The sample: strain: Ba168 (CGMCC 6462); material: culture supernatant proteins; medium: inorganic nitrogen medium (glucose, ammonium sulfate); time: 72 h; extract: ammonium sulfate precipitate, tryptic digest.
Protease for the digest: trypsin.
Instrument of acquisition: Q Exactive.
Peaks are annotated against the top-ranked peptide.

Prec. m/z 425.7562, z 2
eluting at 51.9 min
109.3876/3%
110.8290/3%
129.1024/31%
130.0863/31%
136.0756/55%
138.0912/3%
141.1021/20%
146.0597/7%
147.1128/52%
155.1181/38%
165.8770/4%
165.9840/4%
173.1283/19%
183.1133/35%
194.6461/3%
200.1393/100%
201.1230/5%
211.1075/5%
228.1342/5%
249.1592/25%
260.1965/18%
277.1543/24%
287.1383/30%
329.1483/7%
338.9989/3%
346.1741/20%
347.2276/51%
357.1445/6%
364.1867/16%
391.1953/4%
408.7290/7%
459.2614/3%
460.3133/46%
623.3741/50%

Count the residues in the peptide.
7 amino acid residues.

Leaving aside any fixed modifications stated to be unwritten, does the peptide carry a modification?
Modifications to report: none.

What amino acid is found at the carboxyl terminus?
Residue: lysine (K).

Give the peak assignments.
147.1128: y1 +K | 260.1965: y2 +L | 347.2276: y3 +S | 460.3133: y4 +L | 623.3741: y5 +Y | 228.1342: b2 +NL | 391.1953: b3 +Y | 129.1024: y1-H2O | 130.0863: y1-NH3 | 211.1075: b2-NH3 | 200.1393: a2 | 173.1283: internal LS-CO | 183.1133: internal LS-H2O | 201.1230: internal LS | 249.1592: internal LY-CO | 277.1543: internal LY | 346.1741: internal YLS-H2O | 364.1867: internal YLS | 136.0756: immonium Y

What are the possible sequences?
NLYLSLK
Confidence in the match: 0.99
Next best: n/a

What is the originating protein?
Uncharacterized protein (PV946_15865, A0AAP3YGA9), residues 176 to 182.

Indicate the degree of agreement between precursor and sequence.
A theoretical m/z of 425.7553 puts the error at +2.2 ppm.